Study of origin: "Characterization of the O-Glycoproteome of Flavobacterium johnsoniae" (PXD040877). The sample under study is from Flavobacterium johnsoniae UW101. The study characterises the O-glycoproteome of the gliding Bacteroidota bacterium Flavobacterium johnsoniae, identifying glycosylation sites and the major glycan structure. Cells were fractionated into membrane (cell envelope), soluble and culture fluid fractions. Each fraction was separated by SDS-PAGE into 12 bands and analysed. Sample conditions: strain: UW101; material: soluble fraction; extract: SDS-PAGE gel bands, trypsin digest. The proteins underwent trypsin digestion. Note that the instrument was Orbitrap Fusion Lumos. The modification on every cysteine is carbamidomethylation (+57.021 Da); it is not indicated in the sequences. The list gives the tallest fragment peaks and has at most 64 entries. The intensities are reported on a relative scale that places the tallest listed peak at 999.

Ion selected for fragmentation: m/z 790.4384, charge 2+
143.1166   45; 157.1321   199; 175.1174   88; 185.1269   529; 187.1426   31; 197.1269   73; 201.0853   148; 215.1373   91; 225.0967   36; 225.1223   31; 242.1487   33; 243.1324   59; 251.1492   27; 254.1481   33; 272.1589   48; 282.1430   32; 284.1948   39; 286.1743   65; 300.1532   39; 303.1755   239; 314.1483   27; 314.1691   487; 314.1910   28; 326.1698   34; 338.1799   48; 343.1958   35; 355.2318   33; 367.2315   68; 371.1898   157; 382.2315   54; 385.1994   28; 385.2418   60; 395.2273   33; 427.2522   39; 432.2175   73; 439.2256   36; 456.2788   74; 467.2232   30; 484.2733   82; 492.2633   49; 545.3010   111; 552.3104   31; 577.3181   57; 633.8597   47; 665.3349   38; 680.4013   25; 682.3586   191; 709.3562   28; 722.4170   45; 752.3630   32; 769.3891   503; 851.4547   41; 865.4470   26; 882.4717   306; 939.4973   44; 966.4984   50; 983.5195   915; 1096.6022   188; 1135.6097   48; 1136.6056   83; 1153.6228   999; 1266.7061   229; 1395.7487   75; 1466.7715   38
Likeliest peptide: IAEIGITISHLEQR (99%)
Elemental formula: C69H118N20O22; Calculated monoisotopic mass: 1578.8730 Da; Error: -6.8 ppm; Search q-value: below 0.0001; Taxon: Flavobacterium johnsoniae; Stretches of unproven order: I1-A2
Ion assignments:
143.1166   45 ?; 157.1321   199 a2; 175.1174   88 y1; 185.1269   529 b2; 187.1426   31 int IT-CO; 197.1269   73 int IT-H2O; 201.0853   148 int AE; 215.1373   91 int IT; 225.0967   36 int SH; 225.1223   31 int EI-H2O; 242.1487   33 ?; 243.1324   59 int EI; 251.1492   27 int HL; 254.1481   33 int GIT-H2O; 272.1589   48 int GIT; 282.1430   32 int EIG-H2O; 284.1948   39 int IGI; 286.1743   65 a3; 300.1532   39 int EIG; 303.1755   239 y2; 314.1483   27 ?; 314.1691   487 b3; 314.1910   28 ?; 326.1698   34 ?; 338.1799   48 int ISH; 343.1958   35 ?; 355.2318   33 ?; 367.2315   68 ?; 371.1898   157 int LEQ; 382.2315   54 ?; 385.1994   28 ?; 385.2418   60 int IGIT; 395.2273   33 ?; 427.2522   39 b4; 432.2175   73 y3; 439.2256   36 int TISH; 456.2788   74 a5; 467.2232   30 int SHLE; 484.2733   82 b5; 492.2633   49 y8^2+; 545.3010   111 y4; 552.3104   31 ?; 577.3181   57 y10^2+; 633.8597   47 y11^2+; 665.3349   38 y5-NH3; 680.4013   25 ?; 682.3586   191 y5; 709.3562   28 ?; 722.4170   45 ?; 752.3630   32 y6-NH3; 769.3891   503 y6; 851.4547   41 ?; 865.4470   26 y7-NH3; 882.4717   306 y7; 939.4973   44 ?; 966.4984   50 y8-NH3; 983.5195   915 y8; 1096.6022   188 y9; 1135.6097   48 y10-H2O; 1136.6056   83 y10-NH3; 1153.6228   999 y10; 1266.7061   229 y11; 1395.7487   75 y12; 1466.7715   38 ?